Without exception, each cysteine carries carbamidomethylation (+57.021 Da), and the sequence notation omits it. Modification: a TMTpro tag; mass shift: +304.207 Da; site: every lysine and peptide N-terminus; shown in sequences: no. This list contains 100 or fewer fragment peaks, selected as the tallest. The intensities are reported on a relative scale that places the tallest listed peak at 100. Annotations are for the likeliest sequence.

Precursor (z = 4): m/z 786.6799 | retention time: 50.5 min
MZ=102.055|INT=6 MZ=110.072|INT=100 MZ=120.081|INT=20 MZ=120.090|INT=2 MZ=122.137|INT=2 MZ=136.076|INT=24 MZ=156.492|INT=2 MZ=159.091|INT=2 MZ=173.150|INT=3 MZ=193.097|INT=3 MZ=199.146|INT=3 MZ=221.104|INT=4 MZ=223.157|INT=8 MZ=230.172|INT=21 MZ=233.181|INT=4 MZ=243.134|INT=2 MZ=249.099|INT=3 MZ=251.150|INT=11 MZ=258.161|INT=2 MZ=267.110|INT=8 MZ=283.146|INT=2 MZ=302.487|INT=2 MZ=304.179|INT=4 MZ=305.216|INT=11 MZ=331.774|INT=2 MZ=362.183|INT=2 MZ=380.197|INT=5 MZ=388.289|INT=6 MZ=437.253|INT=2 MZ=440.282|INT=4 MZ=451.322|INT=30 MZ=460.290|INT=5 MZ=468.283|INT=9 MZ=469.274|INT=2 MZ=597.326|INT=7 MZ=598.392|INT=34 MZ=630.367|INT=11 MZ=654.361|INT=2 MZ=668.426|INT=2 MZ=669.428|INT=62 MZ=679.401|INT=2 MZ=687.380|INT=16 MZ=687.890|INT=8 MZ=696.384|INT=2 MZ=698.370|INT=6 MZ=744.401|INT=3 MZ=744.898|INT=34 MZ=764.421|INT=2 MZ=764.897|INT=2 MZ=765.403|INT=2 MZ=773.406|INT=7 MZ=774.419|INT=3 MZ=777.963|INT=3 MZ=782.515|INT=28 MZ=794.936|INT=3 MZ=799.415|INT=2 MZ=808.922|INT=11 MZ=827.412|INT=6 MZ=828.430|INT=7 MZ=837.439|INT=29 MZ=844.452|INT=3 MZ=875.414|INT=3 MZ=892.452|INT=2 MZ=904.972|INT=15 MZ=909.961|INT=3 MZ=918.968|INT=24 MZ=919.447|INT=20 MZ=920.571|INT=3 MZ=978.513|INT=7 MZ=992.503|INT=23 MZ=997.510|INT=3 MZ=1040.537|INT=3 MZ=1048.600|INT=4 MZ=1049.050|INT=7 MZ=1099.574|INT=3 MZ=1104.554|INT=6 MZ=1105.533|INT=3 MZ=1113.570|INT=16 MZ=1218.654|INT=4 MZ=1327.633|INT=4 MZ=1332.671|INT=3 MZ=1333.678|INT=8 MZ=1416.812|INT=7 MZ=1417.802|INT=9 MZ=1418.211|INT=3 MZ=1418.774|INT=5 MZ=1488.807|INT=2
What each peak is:
451.322	y1 +K
598.392	y2 +F
669.428	y3 +A
782.515	y4 +L
460.290	y5^2+ +H
1048.600	y6 +E
468.283	b1 +Y
597.326	b2 +E
698.370	b3 +T
827.412	b4 +E
630.367	b5^2+ +K
687.380	b6^2+ +N
744.401	b7^2+ +N
799.415	b9-H2O^2+
828.430	b10-NH3^2+
909.961	b11-NH3^2+
1104.554	b14-NH3^2+
440.282	a1
223.157	internal HL-CO
243.134	internal LE
249.099	internal EH-H2O
251.150	internal HL
267.110	internal EH
362.183	internal LEH-H2O
380.197	internal LEH
102.055	immonium E
110.072	immonium H
120.081	immonium F
136.076	immonium Y
305.216	cleaved tag
Candidates: {"YETEKNNGAGYFLEHLAFK": "99%"}
Modified residues: only the fixed ones; Calculated mass: 3142.6909 Da; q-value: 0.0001; Protein: Cytochrome b-c1 complex subunit 1, mitochondrial (Uqcrc1, Q9CZ13); Position in protein: 81-99; Observed mass: 3142.690 Da; Order not fixed by the main ion series: G8-L13

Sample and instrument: Biological source: Mus musculus. The proteins had been digested by trypsin. The mass spectrometer was Orbitrap Fusion Lumos.